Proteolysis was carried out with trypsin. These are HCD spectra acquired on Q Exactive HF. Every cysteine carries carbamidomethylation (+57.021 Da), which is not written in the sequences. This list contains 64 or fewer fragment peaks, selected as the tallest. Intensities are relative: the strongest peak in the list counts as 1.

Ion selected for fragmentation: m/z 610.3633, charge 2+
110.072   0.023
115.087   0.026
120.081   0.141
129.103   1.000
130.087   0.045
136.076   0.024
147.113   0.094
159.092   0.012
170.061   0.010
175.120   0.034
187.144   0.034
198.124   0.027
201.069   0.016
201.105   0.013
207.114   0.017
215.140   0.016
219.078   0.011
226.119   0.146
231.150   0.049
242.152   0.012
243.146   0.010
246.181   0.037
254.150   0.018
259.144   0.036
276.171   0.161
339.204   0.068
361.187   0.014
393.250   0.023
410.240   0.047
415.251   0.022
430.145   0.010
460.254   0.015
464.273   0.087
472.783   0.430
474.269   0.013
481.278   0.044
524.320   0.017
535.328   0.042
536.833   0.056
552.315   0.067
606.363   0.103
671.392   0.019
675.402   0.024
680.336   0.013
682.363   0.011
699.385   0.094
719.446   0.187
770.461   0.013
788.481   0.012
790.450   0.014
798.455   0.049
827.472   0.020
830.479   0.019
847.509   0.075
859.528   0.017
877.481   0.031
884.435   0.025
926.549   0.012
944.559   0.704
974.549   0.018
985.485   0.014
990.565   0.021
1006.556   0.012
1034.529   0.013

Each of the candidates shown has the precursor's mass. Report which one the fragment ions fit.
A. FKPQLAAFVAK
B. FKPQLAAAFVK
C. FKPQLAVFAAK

(B)
b and y ions matched in the spectrum: 9 for A, 13 for B and 9 for C.

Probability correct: 0.99
Identified fragments:
120.081: imm. F
129.103: y1-H2O
130.087: y1-NH3
147.113: y1
198.124: internal PQ-CO
226.119: internal PQ
242.152: internal QL
246.181: y2
259.144: b2-NH3
276.171: b2
339.204: internal PQL
361.187: internal AAAF
393.250: y3
410.240: internal PQLA
464.273: y9-NH3²⁺
472.783: y9²⁺
481.278: internal PQLAA
535.328: y5
536.833: y10²⁺
552.315: internal PQLAAA
606.363: y6
719.446: y7
827.472: b8
830.479: y8-NH3
847.509: y8
944.559: y9
974.549: b9